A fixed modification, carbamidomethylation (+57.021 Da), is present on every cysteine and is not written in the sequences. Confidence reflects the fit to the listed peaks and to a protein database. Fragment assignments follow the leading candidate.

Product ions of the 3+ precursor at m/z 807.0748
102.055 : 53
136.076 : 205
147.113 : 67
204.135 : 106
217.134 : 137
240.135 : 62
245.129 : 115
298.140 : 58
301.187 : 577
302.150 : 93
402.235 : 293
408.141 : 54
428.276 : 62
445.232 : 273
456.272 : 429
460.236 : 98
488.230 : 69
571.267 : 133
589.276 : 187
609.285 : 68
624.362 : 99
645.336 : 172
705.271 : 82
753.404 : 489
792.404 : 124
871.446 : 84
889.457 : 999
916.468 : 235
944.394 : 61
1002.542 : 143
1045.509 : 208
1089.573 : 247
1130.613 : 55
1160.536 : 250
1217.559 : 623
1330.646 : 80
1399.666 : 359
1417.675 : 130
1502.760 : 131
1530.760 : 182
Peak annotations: 147.113 y1 +K | 204.135 y2 +G | 301.187 y3 +P | 402.235 y4 +T | 645.336 y6 +GW | 792.404 y7 +F | 889.457 y8 +P | 445.232 y8^2 | 1002.542 y9 +L | 1089.573 y10 +S | 456.272 b3 +RWL | 624.362 b5 +PA | 753.404 b6 +E | 916.468 b7 +Y | 1045.509 b8 +E | 1160.536 b9 +D | 1217.559 b10 +G | 609.285 b10^2 | 1330.646 b11 +L | 1417.675 b12 +S | 1530.760 b13 +L | 871.446 y8-18 | 1399.666 b12-18 | 428.276 a3 | 1502.760 a13 | 217.134 internal-PF-28 | 245.129 internal-PF | 298.140 internal-PAE | 302.150 internal-PFG | 408.141 internal-YED | 488.230 internal-PFGW | 589.276 internal-PFGWT | 705.271 internal-PAEYED | 102.055 imm. E | 136.076 imm. Y
ID: RWLPAEYEDGLSLPFGWTPGK
Confidence in the match: 99%
Could also be: none
PTMs: none; Monoisotopic mass: 2418.2008 Da; Error: +0.7 ppm; Source protein: Lactoperoxidase (LPO, P22079); Protein positions: 162-182; Order not shown by the fragments: R1-L3, P4-A5, G16-W17

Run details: In terms of species, the sample is from Homo sapiens. Peptide fragmentation: HCD.